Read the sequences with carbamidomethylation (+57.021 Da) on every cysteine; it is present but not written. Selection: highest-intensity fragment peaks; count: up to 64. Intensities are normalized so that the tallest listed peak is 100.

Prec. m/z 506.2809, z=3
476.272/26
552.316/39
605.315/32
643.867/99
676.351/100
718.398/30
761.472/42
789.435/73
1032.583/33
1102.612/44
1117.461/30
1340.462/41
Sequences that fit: {"TEAIANKLAELSEK": "probable"}
Modifications: none
Error: +4.2 ppm
Explained intensity: 64%
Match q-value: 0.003
Precursor neutral mass: 1515.821 Da
Specificity: one end was not made by the enzyme
Order taken from the database: T1-E2, A3-I4, A5-K7, L11-K14
Peak annotations:
476.272 y4+
605.315 y5+
643.867 y12++
676.351 y6+
789.435 y7+
1102.612 y10+

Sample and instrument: In terms of species, the sample is from Arabidopsis thaliana. Experimental condition: strain: Col-0; time: 2.5 weeks growth; medium: soil, 16 hour photoperiod. Peptides were produced with trypsin as the protease. Acquisition was done on Q Exactive.